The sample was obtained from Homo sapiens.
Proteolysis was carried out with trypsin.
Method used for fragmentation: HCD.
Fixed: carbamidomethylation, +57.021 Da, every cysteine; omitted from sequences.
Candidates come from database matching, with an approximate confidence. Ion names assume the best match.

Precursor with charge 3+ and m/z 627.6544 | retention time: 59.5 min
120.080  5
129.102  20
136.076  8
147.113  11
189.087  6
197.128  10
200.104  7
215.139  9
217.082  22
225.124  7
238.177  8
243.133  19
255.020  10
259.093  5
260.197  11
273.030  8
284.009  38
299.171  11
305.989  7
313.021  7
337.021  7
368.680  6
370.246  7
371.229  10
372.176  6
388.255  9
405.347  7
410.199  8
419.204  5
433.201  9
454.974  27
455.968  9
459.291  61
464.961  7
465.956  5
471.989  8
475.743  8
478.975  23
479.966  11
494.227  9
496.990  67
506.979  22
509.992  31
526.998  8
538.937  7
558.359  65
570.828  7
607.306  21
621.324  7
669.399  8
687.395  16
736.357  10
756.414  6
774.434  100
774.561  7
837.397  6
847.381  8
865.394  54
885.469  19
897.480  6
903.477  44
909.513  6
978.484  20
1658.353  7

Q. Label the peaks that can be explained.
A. y1 +K 147.113; y2 +L 260.197; y3 +Q 388.255; y4 +A 459.291; y5 +V 558.359; y6 +Q(+0.98) 687.395; y7 +S 774.434; y8 +E 903.477; b4 494.227; b5 +I 607.306; b6 +E 736.357; b6++ 368.680; b7 +E 865.394; b7++ 433.201; b8 +L 978.484; y1-H2O 129.102; y3-H2O 370.246; y3-NH3 371.229; y7-H2O 756.414; y8-H2O 885.469; b7-H2O 847.381; a7 837.397; int(ES-CO) 189.087; int(AQ) 200.104; int(IE-CO) 215.139; int(ES) 217.082; int(IE-H2O) 225.124; int(IE) 243.133; int(EE) 259.093; int(VAQ) 299.171; int(IEE) 372.176; imm Y 136.076

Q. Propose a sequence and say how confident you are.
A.
- SDKYIEELESQ(+0.98)VAQLK (confidence 0.99)

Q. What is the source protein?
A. ORC ubiquitin ligase 1 (OBI1, Q5W0B1), residues 243 to 258.

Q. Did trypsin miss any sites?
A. The peptide has 1, after K3.

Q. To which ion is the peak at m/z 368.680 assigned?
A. The peak at m/z 368.680 is b6++: the first 6 residues (SDKYIE), charge 2+.